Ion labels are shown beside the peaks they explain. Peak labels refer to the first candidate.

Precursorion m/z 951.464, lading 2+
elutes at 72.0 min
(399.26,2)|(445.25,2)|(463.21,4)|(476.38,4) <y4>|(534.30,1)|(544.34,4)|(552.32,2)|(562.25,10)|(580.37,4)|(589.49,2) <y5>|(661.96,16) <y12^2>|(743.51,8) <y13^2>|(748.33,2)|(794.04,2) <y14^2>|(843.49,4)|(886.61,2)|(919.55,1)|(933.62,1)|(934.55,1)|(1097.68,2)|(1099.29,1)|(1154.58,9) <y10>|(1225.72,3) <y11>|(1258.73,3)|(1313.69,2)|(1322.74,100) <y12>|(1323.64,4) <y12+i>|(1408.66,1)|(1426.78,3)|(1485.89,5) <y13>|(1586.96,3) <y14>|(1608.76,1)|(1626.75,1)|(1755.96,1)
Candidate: TDPTYPAGFM(ox)DVISIEK picked at isotope +2 (confidence 99%)
Modified residues: oxidation on M10 | Matched intensity: 74% | Order not fixed by the main ion series: T1-P3, G8-V12, S14-K17

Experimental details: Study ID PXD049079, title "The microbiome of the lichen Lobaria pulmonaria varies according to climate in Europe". Digested with trypsin. Spectra from LTQ Orbitrap Elite, fragmentation method CID. Fragment masses are of low resolution, good to about 0.5 m/z.